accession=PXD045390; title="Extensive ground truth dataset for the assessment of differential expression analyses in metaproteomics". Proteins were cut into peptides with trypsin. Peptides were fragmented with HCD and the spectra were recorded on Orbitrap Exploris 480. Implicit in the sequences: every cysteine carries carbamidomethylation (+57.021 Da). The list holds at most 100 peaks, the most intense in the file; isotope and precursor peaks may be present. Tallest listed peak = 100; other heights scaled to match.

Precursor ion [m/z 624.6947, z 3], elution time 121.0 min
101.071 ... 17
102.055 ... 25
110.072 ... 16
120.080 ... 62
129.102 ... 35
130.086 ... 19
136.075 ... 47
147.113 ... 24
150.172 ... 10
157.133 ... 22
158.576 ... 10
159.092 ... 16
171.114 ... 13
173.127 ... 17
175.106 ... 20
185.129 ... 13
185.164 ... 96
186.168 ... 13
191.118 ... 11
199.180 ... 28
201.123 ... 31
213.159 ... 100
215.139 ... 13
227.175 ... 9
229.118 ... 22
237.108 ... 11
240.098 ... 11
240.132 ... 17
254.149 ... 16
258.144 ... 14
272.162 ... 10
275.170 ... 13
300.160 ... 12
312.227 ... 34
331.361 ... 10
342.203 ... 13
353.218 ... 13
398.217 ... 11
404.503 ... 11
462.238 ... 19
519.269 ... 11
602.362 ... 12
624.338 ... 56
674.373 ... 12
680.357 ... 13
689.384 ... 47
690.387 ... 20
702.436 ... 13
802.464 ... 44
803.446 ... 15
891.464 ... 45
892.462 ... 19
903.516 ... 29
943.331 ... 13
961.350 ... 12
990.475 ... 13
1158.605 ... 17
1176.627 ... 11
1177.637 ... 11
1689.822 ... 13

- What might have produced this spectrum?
  VLVIASIDGTTLSDVLQK
How sure: 99%

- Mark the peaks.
  101.071 → imm Q
129.102 → y1-18
130.086 → y1-17
147.113 → y1
185.164 → a2
186.168 → a2 13C
213.159 → b2
254.149 → int. IAS-18
258.144 → y2-17
272.162 → int. IAS
275.170 → y2
312.227 → b3
602.362 → y5
680.357 → y13-17(2+)
689.384 → y6
690.387 → y6 13C
802.464 → y7
903.516 → y8
1158.605 → y11-18
1176.627 → y11
1177.637 → y11 13C

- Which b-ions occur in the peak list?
  b2 and b3.

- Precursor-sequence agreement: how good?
  Theoretical m/z 624.6945; mass error +0.4 ppm.

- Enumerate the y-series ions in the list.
  y1, y2, y5, y6, y7, y8 and y11.

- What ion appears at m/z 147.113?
  The peak at m/z 147.113 is assigned to y1, which represents the last residue (K), charge 1+.